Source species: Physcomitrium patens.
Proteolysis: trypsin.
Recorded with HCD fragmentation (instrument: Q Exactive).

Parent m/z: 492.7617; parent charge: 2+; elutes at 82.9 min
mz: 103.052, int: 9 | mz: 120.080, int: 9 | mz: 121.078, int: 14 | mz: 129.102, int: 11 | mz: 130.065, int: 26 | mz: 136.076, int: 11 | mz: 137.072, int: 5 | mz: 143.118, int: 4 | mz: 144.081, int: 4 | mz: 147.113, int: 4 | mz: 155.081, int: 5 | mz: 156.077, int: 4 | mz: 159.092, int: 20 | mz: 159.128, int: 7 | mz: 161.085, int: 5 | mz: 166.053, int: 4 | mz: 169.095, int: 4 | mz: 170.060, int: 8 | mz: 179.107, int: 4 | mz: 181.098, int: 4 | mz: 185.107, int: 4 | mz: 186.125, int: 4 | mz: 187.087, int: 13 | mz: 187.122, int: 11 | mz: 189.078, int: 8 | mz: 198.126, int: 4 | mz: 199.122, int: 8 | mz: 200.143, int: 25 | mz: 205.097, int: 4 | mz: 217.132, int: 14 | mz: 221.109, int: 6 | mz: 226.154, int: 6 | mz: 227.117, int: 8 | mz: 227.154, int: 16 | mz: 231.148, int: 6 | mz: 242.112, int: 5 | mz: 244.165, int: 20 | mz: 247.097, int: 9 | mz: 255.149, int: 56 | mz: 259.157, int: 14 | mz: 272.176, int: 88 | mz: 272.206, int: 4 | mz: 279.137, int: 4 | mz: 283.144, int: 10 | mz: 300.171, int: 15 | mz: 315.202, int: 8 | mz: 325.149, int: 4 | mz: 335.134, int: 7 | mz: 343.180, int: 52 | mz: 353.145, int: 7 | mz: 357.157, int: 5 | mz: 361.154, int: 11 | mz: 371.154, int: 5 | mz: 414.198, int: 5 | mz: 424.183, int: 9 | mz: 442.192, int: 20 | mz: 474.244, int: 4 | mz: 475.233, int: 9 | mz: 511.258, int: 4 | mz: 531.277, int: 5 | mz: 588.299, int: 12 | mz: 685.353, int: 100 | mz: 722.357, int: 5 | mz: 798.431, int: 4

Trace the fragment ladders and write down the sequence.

For the precursor at m/z 492.7617 in charge state 2+, the neutral mass is 983.509 Da.

Take water plus a proton (19.018) as the start and read the y series from the C-terminus:
y1 147.113: +128.095 = K
y2 244.165: +97.052 = P
y3 315.202: +71.037 = A
y5 531.277: +216.075 = maybe D + T, or E + S; order not shown
y6 588.299: +57.022 = G
y7 685.353: +97.054 = P
y8 798.431: +113.078 = L/I
Taking the last y ion from MH+ leaves 186.09 = W

These steps get as far as WLPG{216.075}APK, leaving the gaps open. I and L are not distinguished.

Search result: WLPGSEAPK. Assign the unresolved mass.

Gap 216.075 -> SE (216.075)
Its calculated mass is 983.508 Da, and the precursor gives 983.509.

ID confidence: 99%
Peak identities: {"147.113": "y1", "244.165": "y2", "315.202": "y3", "531.277": "y5", "588.299": "y6", "685.353": "y7", "343.180": "y7++", "798.431": "y8", "300.171": "b2", "129.102": "y1-H2O", "226.154": "y2-H2O", "272.176": "a2", "155.081": "int(PG)", "169.095": "int(AP)", "242.112": "int(PGS)", "371.154": "int(PGSE)", "442.192": "int(PGSEA)", "159.092": "Imm-W"}